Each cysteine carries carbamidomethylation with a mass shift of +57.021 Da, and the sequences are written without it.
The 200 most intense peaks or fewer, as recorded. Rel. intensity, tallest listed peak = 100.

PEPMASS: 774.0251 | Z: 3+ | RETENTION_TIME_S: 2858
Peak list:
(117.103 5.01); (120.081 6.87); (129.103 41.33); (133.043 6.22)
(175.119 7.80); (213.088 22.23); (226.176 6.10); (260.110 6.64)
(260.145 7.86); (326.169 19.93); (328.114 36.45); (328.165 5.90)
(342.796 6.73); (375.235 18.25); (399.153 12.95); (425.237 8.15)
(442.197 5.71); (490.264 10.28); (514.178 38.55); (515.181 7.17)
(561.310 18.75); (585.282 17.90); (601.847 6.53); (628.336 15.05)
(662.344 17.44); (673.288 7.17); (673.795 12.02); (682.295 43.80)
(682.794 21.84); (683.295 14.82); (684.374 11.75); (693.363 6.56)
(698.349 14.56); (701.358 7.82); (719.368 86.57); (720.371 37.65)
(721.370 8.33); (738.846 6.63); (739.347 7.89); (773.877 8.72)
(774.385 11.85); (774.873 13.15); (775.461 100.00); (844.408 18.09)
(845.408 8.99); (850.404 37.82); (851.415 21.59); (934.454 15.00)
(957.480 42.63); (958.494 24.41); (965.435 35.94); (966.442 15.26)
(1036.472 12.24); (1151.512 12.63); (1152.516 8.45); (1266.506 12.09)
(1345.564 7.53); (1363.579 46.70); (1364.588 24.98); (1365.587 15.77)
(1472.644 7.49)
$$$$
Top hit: MKPDIVCIPDDADMGTADSLR 99%
PTMs: only the fixed ones | Theoretical neutral mass: 2319.0545 Da | Error: -0.4 ppm | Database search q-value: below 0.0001 | Taxon: Homo sapiens | Observed mass: 2319.053 Da
Peaks accounted for:
* 175.119 = y1
* 375.235 = y3
* 490.264 = y4
* 561.310 = y5
* 662.344 = y6
* 719.368 = y7
* 850.404 = y8
* 965.435 = y9
* 1036.472 = y10
* 1151.512 = y11
* 1266.506 = y12
* 1363.579 = y13
* 682.295 = y13++
* 738.846 = y14++
* 260.145 = b2
* 684.374 = b6
* 844.408 = b7
* 957.480 = b8
* 585.282 = b10++
* 701.358 = y7-H2O
* 1345.564 = y13-H2O
* 673.288 = y13-H2O++
* 213.088 = internal-PD
* 326.169 = internal-PDI
* 328.114 = internal-PDD
* 399.153 = internal-PDDA
* 425.237 = internal-PDIV
* 514.178 = internal-PDDAD
* 698.349 = internal-PDIVCI
* 133.043 = Imm-C(cam)
* 515.181 = internal-PDDAD 13C
* 682.794 = y13++ 13C
* 683.295 = y13++ 13C2
* 720.371 = y7 13C
* 721.370 = y7 13C2
* 739.347 = y14++ 13C
* 845.408 = b7 13C
* 851.415 = y8 13C
* 966.442 = y9 13C
* 1152.516 = y11 13C
* 1364.588 = y13 13C
* 1365.587 = y13 13C2

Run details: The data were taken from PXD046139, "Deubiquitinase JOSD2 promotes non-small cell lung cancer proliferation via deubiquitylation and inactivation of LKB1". Biological source: Homo sapiens. Proteins were proteolysed with trypsin. The instrument in this experiment was Q Exactive Plus; ions were fragmented by HCD.